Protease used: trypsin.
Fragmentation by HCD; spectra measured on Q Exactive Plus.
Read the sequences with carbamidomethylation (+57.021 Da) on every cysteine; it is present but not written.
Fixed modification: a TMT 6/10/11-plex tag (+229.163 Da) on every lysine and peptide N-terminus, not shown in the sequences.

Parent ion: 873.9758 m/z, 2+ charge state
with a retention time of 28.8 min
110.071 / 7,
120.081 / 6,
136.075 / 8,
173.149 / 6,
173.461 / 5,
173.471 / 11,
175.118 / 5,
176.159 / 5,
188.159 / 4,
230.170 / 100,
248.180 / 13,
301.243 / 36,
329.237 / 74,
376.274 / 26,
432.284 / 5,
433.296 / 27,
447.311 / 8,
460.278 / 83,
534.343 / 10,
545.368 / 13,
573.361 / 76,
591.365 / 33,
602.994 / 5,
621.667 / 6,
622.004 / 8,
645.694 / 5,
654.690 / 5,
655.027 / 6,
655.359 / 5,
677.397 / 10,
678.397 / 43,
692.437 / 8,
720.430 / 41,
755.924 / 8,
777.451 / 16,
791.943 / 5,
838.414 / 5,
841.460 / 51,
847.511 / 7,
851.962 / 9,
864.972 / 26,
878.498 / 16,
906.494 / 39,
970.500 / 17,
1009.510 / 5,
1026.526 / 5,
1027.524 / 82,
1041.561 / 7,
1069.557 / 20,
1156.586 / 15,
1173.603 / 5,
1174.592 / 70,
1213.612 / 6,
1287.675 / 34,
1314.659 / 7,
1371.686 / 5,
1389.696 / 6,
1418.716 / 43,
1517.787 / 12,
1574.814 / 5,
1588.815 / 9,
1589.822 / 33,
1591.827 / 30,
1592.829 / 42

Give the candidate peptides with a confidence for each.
{"VMLFGEYSGTGK": 0.99}

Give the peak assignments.
whole tag	230.170
b2	460.278
y8	1027.524
b3	573.361
b1	329.237
y9	1174.592
y6	841.460
y11	1418.716
y5	678.397
b4	720.430
b6	906.494
a1	301.243
y10	1287.675
y4	591.365
y2	433.296
y1	376.274
parent-18^2	864.972
b7	1069.557
y7	970.500
a6	878.498
b5	777.451
b8	1156.586
a3	545.368
y3	534.343
immonium Y	136.075
a4	692.437
b10	1314.659
a7	1041.561
b9	1213.612
immonium F	120.081
y8-18	1009.510
a2	432.284
b11	1371.686

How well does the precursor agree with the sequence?
The error is -3.3 ppm relative to the theoretical m/z of 873.9787.

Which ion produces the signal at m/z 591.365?
Assignment for m/z 591.365: y4, i.e. the last 4 residues (GTGK), charge 1+.